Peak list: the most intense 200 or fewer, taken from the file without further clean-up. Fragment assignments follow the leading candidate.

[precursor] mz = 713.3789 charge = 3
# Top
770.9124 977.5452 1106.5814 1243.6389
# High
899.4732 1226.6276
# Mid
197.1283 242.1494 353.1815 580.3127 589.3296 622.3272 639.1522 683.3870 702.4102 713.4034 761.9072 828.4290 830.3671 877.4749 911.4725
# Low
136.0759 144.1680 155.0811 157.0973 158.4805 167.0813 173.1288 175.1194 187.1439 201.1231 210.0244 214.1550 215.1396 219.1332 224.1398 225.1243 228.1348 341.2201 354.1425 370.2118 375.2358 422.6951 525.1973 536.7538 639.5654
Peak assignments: 175.1194 (y1+ +R), 375.2358 (y3+ +LS), 589.3296 (y5+ +VD), 702.4102 (y6+ +L), 977.5452 (y8+ +FQ), 1106.5814 (y9+ +E), 1243.6389 (y10+ +H), 622.3272 (y10++), 770.9124 (y13++ +PSL), 828.4290 (y14++ +D), 242.1494 (b2+ +QL), 370.2118 (b3+ +Q), 1226.6276 (y10-NH3+), 761.9072 (y13-H2O++), 224.1398 (b2-H2O+), 225.1243 (b2-NH3+), 353.1815 (b3-NH3+), 580.3127 (b5-H2O+), 877.4749 (b8-H2O+), 214.1550 (a2+), 173.1288 (internal-SL-CO), 201.1231 (internal-SL), 341.2201 (internal-QLV)
Top candidate: QLQIDPSLHEFQLVDLSR, 99%
Mods: none | Chemical formula: C95H152N26O30 | Calculated monoisotopic mass: 2137.1168 Da | Matched intensity: 80% | Cleavages seen: 11 of 17 | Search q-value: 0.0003 | Protein match: Basement membrane-specific heparan sulfate proteoglycan core protein (HSPG2, P98160) | Residues: 570-587

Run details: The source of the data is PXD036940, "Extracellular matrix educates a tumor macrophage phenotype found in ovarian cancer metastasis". The specimen is from Homo sapiens. Experimental condition: clinical group: ovarian cancer metastasis; extract: ECM enrichment, urea solubilization, trypsin digest. Digestion of the proteins employed trypsin. Source instrument: Q Exactive.